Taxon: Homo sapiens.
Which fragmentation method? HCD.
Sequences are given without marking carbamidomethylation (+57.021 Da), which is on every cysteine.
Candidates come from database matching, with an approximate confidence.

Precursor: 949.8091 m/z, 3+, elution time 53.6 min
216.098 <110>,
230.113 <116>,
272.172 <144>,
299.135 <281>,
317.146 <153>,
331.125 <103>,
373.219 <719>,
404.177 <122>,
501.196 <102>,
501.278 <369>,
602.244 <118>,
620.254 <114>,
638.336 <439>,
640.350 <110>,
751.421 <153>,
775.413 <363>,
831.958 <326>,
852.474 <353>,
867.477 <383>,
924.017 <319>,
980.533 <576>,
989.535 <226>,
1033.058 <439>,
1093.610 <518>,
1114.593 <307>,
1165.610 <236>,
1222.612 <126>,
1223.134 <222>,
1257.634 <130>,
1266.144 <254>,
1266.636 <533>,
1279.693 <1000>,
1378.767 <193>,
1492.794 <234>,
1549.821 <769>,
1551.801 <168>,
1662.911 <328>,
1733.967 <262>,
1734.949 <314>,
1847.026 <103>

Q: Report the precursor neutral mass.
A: Applying (m/z − 1.00728) × 3 yields 2846.405 Da.

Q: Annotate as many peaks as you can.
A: 216.10 internal QS, 230.11 internal TQ, 299.14 b3-H2O, 317.15 b3, 331.13 internal QSD, 373.22 y3, 404.18 b4, 501.20 b5-H2O, 501.28 y4, 602.24 b6-H2O, 620.25 b6, 638.34 y5, 640.35 y10^2, 751.42 y6, 775.41 y13^2, 831.96 y14^2, 852.47 y7, 867.48 y15^2, 924.02 y16^2, 980.53 y8, 989.54 y17^2, 1033.06 y18^2, 1093.61 y9, 1114.59 y19^2, 1222.61 y21^2, 1257.63 y22-NH3^2, 1266.14 y22^2, 1266.64 y22^2+i, 1279.69 y10, 1378.77 y11, 1492.79 y12, 1549.82 y13, 1662.91 y14, 1847.03 y16

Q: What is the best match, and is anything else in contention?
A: STQSDTYSMLALGNVWLQTLHQPTR, near certain

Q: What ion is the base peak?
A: That peak, m/z 1279.693, is y10: the last 10 residues (WLQTLHQPTR), charge 1+.

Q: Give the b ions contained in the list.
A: b3, b4 and b6.